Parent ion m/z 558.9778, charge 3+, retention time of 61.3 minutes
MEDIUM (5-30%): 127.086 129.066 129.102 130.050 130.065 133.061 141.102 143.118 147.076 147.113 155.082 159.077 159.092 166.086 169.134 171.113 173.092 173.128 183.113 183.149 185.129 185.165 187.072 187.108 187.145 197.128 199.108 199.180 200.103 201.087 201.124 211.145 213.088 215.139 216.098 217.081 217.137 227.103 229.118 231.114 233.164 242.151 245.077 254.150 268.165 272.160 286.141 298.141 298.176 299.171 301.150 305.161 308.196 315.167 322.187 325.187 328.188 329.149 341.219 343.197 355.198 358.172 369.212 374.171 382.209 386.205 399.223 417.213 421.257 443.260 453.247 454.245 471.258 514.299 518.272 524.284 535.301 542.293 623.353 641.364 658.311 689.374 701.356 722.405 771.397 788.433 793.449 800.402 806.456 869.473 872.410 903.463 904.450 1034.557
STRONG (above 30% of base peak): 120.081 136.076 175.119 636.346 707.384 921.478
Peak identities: 120.08 -> immonium F | 129.07 -> b2 | 143.12 -> internal-GL-CO | 155.08 -> internal-AT-H2O | 159.08 -> internal-TG | 171.11 -> internal-GL | 173.09 -> internal-AT | 175.12 -> y1 | 185.13 -> internal-LA | 200.10 -> b3 | 201.12 -> internal-ID-CO | 216.10 -> internal-TN | 229.12 -> internal-ID | 242.15 -> internal-GLA | 254.15 -> internal-TGL-H2O | 272.16 -> internal-TGL | 286.14 -> internal-DVA | 301.15 -> b4 | 305.16 -> y2-NH3 | 315.17 -> internal-TNV | 322.19 -> y2 | 328.19 -> internal-VID | 341.22 -> internal-GLAV | 343.20 -> internal-ATGL | 358.17 -> b5 | 386.21 -> internal-VATN | 399.22 -> internal-AVID | 421.26 -> y3 | 443.26 -> a6 | 453.25 -> b6-H2O | 471.26 -> b6 | 514.30 -> a7 | 518.27 -> y4-NH3 | 524.28 -> b7-H2O | 535.30 -> y4 | 542.29 -> b7 | 623.35 -> b8-H2O | 636.35 -> y5 | 641.36 -> b8 | 689.37 -> y6-H2O | 707.38 -> y6 | 788.43 -> y7-H2O | 806.46 -> y7 | 869.47 -> b10 | 903.46 -> y8-H2O | 904.45 -> y8-NH3 | 921.48 -> y8 | 1034.56 -> y9
Ranked matches: {"AGATGLAVIDVATNVFR": "confident, 99%"}
Chemical formula: C74H123N21O23 | Precursor error: +0.9 ppm | Bonds covered: 15 of 16 | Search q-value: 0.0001 | From protein: Quinone oxidoreductase-like protein 2 (Cryzl2, Q3UNZ8) | Protein's organism: Mus musculus | Observed mass: 1673.912 Da | Cleavage: one end was not made by the enzyme

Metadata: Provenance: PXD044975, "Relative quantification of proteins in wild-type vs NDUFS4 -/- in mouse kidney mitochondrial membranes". Taxon: Mus musculus. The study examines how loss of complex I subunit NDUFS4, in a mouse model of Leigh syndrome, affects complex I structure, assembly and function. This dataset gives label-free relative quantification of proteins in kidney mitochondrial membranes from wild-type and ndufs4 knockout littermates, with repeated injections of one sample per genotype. Conditions of this sample: material: kidney mitochondrial membranes; genotype: Ndufs4 knockout (-/-); health: Leigh syndrome model; time: age 4-5 weeks. Enzyme used for proteolysis: trypsin. Fragment spectra were generated by HCD and measured on Q Exactive HF.